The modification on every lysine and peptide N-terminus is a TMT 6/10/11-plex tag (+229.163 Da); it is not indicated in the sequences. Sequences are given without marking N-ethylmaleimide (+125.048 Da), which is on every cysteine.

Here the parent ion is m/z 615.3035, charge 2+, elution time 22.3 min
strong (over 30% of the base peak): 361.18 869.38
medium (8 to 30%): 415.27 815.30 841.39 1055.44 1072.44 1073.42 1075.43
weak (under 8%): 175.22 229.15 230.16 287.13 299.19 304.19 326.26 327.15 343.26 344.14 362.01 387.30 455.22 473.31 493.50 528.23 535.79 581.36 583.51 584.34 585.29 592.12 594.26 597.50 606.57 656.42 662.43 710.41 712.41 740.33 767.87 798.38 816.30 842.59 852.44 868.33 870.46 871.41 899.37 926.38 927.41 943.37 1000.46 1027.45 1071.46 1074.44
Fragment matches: y2 at 361.18 | y5 at 815.30 | b1 at 287.13 | b2 at 415.27 | b4 at 740.33 | b5 at 869.38 | b6 at 1055.44 | y2-17 at 344.14 | a2 at 387.30 | a5 at 841.39 | a6 at 1027.45 | y2 iso1 at 362.01 | y5 iso1 at 816.30 | b5 iso1 at 870.46
Proposed peptide: GQPCEWR
Estimated confidence: near certain
Not ruled out: none in contention
Elemental formula: C51[13C]4H81N14[15N]O15S; Explained intensity: 70%; Bond coverage: 5 of 6; Precursor neutral mass: 1228.592 Da

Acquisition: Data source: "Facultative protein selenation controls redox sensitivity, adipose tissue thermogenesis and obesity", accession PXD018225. Source organism: Mus musculus. Protease for the digest: trypsin. Acquisition details: instrument LTQ Orbitrap Velos, fragmentation CID. MS2 resolution: low (0.5 m/z tolerance).